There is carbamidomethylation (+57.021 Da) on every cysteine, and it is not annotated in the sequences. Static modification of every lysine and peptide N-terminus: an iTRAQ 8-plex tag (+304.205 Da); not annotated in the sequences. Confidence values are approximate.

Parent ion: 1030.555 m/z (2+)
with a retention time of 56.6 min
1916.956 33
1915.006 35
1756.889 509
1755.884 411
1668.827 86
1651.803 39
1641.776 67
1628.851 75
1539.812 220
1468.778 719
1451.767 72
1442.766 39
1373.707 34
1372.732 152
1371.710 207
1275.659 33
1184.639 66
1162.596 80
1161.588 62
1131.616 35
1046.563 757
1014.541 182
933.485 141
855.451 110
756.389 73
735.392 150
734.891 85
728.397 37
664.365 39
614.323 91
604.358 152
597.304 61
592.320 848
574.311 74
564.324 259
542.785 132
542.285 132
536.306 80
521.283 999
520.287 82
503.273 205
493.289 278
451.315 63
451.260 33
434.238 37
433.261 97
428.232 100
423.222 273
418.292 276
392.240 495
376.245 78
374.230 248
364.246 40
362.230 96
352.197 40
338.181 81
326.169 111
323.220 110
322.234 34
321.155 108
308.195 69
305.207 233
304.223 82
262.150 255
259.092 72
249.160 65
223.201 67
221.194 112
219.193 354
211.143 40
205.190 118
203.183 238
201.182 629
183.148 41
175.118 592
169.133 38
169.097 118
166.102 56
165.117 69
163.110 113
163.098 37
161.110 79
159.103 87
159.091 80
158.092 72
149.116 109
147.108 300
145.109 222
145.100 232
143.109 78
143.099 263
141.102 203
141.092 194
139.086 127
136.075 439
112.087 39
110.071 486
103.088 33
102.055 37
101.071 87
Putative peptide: SEAPPLDLGYVYLYR (0.99)
Mods: only the fixed ones; Intensity explained: 50%; Protein: Ubiquitin carboxyl-terminal hydrolase (PCOR1329_LOCUS67104, A0ABN9WK10); Residues: 787-801; Observed mass: 2059.095 Da; Stretches of unproven order: P5-L6, Y10-V11
Ions assigned: [(521.283, "b2"), (592.320, "b3"), (1046.563, "y8"), (1468.778, "y12"), (175.118, "y1"), (392.240, "b1"), (136.075, "imm(Y)"), (493.289, "a2"), (423.222, "internal-PPLD"), (564.324, "a3"), (1539.812, "y13"), (1371.710, "y11"), (503.273, "b2-H2O"), (141.102, "internal-AP-CO"), (1014.541, "b7"), (735.392, "y12^2 13C"), (933.485, "y7"), (169.097, "internal-AP"), (326.169, "internal-PLD"), (321.155, "y2-NH3"), (614.323, "y4"), (734.891, "y12^2"), (338.181, "y2"), (1162.596, "y9 13C"), (536.306, "internal-PPLDL"), (574.311, "b3-H2O"), (1451.767, "y12-NH3"), (158.092, "y1-NH3"), (308.195, "internal-PPL"), (1184.639, "b9"), (1161.588, "y9"), (597.304, "y4-NH3"), (183.148, "internal-PL-CO"), (211.143, "internal-PL"), (364.246, "a1"), (112.087, "imm(R-NH3)"), (434.238, "y3-NH3"), (102.055, "imm(E)"), (451.260, "y3")]

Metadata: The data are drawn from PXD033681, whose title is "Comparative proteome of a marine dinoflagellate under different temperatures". Material from Prorocentrum donghaiense was analysed. Sample conditions: material: cells; medium: K medium in filtered seawater (30 psu); itraq mix: 19, 22, 25 and 28 °C, two biological replicates each. The protease used was trypsin. Fragmentation by HCD; spectra measured on Q Exactive.